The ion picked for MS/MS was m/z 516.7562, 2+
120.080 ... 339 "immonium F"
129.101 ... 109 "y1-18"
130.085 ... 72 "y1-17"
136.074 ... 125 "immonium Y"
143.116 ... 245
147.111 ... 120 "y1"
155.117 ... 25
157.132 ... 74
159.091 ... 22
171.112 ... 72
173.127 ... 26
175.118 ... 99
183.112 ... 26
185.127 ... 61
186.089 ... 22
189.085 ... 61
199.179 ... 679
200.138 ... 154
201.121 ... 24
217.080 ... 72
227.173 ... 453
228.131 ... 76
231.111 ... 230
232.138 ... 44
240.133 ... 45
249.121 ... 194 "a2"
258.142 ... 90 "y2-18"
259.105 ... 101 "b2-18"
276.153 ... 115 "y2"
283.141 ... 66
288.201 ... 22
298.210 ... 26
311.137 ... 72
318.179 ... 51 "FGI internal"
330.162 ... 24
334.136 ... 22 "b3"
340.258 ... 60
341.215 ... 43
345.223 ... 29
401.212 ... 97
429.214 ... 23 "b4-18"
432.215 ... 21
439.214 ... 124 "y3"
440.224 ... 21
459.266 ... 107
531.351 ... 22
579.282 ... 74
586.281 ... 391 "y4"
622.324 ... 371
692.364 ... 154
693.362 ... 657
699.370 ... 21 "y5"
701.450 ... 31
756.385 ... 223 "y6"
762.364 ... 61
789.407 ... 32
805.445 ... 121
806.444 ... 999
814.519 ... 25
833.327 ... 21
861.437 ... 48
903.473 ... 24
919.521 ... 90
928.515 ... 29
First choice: EFGIFYEK
Probability correct: 0.99
Mods: none | Theoretical neutral mass: 1031.4964 Da | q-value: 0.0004 | Neutral mass: 1031.498 Da

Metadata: The proteins underwent trypsin digestion. Data were collected with HCD fragmentation on Orbitrap Exploris 480.